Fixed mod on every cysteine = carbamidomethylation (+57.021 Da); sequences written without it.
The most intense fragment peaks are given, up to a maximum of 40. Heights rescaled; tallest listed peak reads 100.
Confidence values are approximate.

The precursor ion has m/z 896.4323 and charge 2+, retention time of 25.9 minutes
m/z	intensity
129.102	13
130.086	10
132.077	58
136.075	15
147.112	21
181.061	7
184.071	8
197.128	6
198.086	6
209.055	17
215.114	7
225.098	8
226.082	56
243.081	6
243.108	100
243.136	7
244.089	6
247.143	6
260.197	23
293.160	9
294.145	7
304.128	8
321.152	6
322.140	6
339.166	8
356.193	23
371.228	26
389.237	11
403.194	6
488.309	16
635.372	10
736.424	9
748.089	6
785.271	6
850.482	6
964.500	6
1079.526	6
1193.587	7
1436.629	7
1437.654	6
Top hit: NQINENDNNTFVELK, 99%
Modified residues: none
Chemical formula: C75H118N22O29
Precursor mass error: +3.6 ppm
Share of listed intensity explained: 66%
Cleavages seen: 12 of 14
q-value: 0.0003
Source protein: pyruvate kinase (PF3D7_1037100, Q8IJ37)
Position in protein: 175-189
Peak labels: {"129.102": "y_1-H2O+", "130.086": "y_1-NH3+", "147.112": "y_1+", "215.114": "a_2+", "225.098": "b_2-H2O+", "226.082": "b_2-NH3+", "243.108": "b_2+", "243.136": "int(EL)", "247.143": "int(FV)", "260.197": "y_2+", "339.166": "b_3-NH3+", "356.193": "b_3+", "371.228": "y_3-H2O+", "389.237": "y_3+", "488.309": "y_4+", "635.372": "y_5+", "736.424": "y_6+", "850.482": "y_7+", "964.500": "y_8+", "1079.526": "y_9+", "1193.587": "y_10+"}

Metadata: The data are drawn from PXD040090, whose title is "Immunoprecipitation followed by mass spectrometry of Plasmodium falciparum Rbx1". Sample organism: Plasmodium falciparum 3D7. The sample: genotype: episomal PfRbx1-myc expression; treatment: Myc-Trap immunoprecipitation; extract: anti-Myc immunoprecipitate eluate. Peptides were produced with trypsin as the protease. Fragment spectra were generated by HCD and measured on Q Exactive HF.